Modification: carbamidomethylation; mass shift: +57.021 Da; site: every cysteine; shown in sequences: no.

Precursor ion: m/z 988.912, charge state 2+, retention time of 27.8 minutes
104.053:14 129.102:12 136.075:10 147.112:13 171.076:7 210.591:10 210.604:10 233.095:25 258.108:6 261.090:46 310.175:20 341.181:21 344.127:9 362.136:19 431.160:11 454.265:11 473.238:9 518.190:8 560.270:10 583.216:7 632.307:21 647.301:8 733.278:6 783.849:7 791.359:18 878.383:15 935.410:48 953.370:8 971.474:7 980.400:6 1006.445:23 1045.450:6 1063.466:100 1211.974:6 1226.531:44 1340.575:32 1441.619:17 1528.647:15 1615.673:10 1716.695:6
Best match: METSSTNYGAGSGSSSYYK
Est. probability: 99%
Modified residues: none; Elemental formula: C82H121N21O34S; Matched intensity: 83%; Protein: Major antigen-like (LOC116302485, A0A6P8ILG1); Protein positions: 15-33; Neutral mass: 1975.809 Da; Stretches of unproven order: M1-E2, G13-S14
Fragment assignments: M immonium = 104.053, y1-H2O = 129.102, Y immonium = 136.075, y1 = 147.112, a2 = 233.095, b2 = 261.090, y2 = 310.175, b3-H2O = 344.127, b3 = 362.136, b4-H2O = 431.160, y3 = 473.238, b5-H2O = 518.190, y4 = 560.270, y5 = 647.301, b7-H2O = 733.278, y7 = 791.359, y8 = 878.383, y9 = 935.410, b9-H2O = 953.370, parent-NH3^2 = 980.400, y10 = 1006.445, y11-H2O = 1045.450, y11 = 1063.466, y12 = 1226.531, y13 = 1340.575, y14 = 1441.619, y15 = 1528.647, y16 = 1615.673

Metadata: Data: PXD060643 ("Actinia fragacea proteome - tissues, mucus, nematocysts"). This sample is of Actinia fragacea origin. Sample conditions: extract: SDT buffer protein extract, trypsin digest. Protease used: trypsin. MS instrument: Q Exactive HF.